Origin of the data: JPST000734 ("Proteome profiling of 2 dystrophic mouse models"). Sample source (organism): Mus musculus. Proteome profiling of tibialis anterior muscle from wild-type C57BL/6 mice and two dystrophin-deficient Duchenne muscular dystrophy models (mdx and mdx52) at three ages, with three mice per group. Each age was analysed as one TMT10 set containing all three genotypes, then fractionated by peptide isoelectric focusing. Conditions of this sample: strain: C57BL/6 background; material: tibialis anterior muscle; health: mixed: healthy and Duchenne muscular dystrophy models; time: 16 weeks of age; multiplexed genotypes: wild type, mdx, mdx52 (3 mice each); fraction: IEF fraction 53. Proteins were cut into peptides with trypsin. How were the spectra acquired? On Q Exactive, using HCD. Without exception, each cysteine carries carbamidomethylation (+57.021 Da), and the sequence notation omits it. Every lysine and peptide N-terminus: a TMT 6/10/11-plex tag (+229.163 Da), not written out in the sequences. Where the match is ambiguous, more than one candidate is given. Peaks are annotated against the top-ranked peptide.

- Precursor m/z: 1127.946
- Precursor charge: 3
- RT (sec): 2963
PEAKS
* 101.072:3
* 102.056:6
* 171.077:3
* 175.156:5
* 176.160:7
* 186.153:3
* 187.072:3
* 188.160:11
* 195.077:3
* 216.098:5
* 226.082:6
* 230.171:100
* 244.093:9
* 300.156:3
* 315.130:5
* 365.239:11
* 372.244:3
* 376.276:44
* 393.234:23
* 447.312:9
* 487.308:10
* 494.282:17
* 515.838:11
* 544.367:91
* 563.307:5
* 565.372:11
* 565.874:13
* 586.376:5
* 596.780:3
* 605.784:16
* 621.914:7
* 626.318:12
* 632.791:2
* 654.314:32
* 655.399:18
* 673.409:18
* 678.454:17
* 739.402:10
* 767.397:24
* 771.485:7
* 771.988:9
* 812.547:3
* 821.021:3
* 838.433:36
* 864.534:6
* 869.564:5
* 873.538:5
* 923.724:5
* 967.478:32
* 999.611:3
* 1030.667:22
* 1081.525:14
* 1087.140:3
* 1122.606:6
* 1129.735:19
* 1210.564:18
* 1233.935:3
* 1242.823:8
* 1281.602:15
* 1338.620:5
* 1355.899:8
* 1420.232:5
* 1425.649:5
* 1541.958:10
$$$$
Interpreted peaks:
376.276  y1 +K
447.312  y2 +A
544.367  y3 +P
673.409  y4 +E
1030.667  y5 +K
515.838  y5 2+
1129.735  y6 +V
565.372  y6 2+
1242.823  y7 +I
621.914  y7 2+
1355.899  y8 +L
678.454  y8 2+
1541.958  y10 +GE
771.485  y10 2+
821.021  y11 2+ +V
864.534  y12 2+ +S
393.234  b1 +Y
494.282  b2 +T
654.314  b3 +C
767.397  b4 +L
838.433  b5 +A
967.478  b6 +E
1081.525  b7 +N
1210.564  b8 +E
1281.602  b9 +A
1338.620  b10 +G
1425.649  b11 +S
655.399  y4-H2O
365.239  a1
626.318  a3
739.402  a4
187.072  GE internal
216.098  SQ internal
226.082  EN-H2O internal
244.093  EN internal
300.156  GEL internal
315.130  AEN internal
487.308  KE internal
586.376  VKE internal
101.072  imm Q
102.056  imm E
230.171  cleaved tag
565.874  y6 2+ 13C
771.988  y10 2+ 13C
Putative peptide: YTCLAENEAGSQTSVGELIVKEPAK
Certainty: firm
Modifications: only the fixed ones; Chemical formula: C139[13C]12H248N33[15N]3O48S; Intensity explained: 88%; Bonds covered: 22 of 24; From protein: Titin (Ttn, A2ASS6); Location: 4882-4906; Precursor neutral mass: 3380.816 Da; Residues the ladder does not order: Q12-T13, G16-E17